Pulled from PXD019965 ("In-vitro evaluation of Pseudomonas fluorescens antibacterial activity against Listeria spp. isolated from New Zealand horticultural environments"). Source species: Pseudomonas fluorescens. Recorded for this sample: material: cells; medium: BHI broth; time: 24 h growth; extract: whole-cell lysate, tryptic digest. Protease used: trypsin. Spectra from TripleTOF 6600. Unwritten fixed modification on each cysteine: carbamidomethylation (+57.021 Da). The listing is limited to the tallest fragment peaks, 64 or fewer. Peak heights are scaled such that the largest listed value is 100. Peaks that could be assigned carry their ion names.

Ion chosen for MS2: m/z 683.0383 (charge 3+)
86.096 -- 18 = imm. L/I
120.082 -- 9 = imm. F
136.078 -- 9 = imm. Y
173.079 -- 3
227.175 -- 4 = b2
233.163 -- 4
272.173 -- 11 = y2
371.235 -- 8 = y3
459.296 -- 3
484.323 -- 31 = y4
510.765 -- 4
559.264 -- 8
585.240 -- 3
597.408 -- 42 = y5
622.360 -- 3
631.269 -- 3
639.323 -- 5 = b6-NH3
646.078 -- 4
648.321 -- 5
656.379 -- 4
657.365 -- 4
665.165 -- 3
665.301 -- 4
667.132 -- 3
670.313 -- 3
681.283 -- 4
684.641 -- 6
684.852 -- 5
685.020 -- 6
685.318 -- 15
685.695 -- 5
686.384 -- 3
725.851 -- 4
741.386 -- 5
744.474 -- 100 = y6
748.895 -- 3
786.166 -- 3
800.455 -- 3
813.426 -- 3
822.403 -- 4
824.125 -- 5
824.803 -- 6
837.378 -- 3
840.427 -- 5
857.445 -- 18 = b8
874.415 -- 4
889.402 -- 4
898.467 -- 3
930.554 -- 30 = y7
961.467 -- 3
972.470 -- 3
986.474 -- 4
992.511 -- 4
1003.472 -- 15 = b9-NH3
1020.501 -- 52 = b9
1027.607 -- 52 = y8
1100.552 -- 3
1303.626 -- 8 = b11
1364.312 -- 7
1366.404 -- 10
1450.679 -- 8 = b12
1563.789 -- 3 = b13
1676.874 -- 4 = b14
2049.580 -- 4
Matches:
1) LLLSNDSNYPWFILVPR, 99%
Molecular formula: C98H147N23O25 | Calculated monoisotopic mass: 2046.0938 Da | Intensity explained: 68% | Backbone bonds with an ion: 9 of 16 | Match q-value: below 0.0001 | Precursor neutral mass: 2046.093 Da | Residues the ladder does not order: L3-N8, P16-R17